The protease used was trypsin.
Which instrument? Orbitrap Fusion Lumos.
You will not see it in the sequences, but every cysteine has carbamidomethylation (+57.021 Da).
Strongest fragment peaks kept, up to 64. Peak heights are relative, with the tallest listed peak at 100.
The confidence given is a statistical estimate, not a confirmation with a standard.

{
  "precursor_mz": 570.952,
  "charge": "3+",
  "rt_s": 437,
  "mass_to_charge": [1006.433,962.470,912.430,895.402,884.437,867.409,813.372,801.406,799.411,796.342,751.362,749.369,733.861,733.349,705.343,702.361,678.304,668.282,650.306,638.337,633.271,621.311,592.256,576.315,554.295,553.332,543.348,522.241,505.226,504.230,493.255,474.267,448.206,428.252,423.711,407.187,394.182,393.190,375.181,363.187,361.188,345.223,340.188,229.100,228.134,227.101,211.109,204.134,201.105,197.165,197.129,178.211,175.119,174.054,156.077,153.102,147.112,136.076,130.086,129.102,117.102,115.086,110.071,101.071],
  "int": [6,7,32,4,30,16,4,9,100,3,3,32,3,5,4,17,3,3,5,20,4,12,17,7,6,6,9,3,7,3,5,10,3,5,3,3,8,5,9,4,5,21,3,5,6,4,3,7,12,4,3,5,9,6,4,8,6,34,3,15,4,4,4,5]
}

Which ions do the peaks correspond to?
175.119 y1 +R; 345.223 y3 +LG; 474.267 y4 +E; 702.361 y6 +MP; 799.411 y7 +P; 962.470 y8 +Y; 228.134 b2 +VQ; 493.255 b4 +QH; 621.311 b5 +Q; 749.369 b6 +Q; 912.430 b7 +Y; 554.295 y5-NH3; 733.349 y12-H2O++; 211.109 b2-NH3; 895.402 b7-NH3; 448.206 b7-NH3++; 884.437 a7; 201.105 int. PM-CO; 227.101 int. PE; 229.100 int. PM; 340.188 int. PEL; 394.182 int. QQH; 522.241 int. QQHQ; 101.071 imm Q; 110.071 imm H; 136.076 imm Y

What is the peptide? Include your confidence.
VQQHQQYPMPELGR (confident, 99%)

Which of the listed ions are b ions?
b2, b4, b5, b6 and b7.